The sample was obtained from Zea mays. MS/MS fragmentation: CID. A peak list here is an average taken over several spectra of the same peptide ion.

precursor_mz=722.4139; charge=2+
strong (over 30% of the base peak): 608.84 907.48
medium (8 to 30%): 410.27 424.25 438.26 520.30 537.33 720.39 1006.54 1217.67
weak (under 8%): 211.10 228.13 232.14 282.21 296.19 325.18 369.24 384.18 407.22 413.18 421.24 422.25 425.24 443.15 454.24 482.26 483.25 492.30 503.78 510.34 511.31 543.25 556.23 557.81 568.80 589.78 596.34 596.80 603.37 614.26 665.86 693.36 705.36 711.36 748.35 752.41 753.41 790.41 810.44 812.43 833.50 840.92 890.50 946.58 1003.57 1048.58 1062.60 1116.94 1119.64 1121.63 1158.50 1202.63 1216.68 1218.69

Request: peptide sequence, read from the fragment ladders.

The precursor's neutral mass is 1442.813 Da, given m/z 722.4139 and charge 2+.

y ladder, read from the C-terminal end, beginning with water plus a proton (19.018):
y? 384.18: +365.16 = a gap that this step does not resolve
y? 483.25: +99.07 = V
y? 596.34: +113.09 = L/I
y? 711.36: +115.02 = D
y? 810.44: +99.08 = V
y? 907.48: +97.04 = P
y? 1006.54: +99.06 = V
y? 1119.64: +113.10 = L/I
y? 1216.68: +97.04 = P
End of the y ladder to MH+: 227.14 = a gap that fits A + R, or L/I + N, or Q + V (order open)

Starting from a proton (1.007), the b series reads from the N-terminus:
b2 228.13: +227.12 = a gap that fits A + R, or L/I + N, or Q + V (order open)
b3 325.18: +97.05 = P
b4 438.26: +113.08 = L/I
b5 537.33: +99.07 = V

Combined: [227.12]PLVPVDLV[365.16]. These steps give only the mass of each gap. Each L may be isoleucine.

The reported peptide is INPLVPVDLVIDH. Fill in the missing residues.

227.12 = IN (calculated 227.127)
365.16 = IDH (calculated 365.170)
The whole peptide comes to 1442.813 Da, against 1442.813 measured.

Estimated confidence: secure
Assignments: 211.10: b2-NH3, 228.13: b2, 296.19: internal VPV, 325.18: b3, 384.18: y3, 410.27: a4, 421.24: b4-NH3, 424.25: internal NPLV, 425.24: internal PVDL, 438.26: b4, 454.24: y8++, 483.25: y4, 503.78: y9++, 520.30: b5-NH3, 537.33: b5, 596.34: y5, 608.84: y11++, 665.86: y12++, 693.36: y6-H2O, 711.36: y6, 810.44: y7, 907.48: y8, 1006.54: y9, 1119.64: y10, 1216.68: y11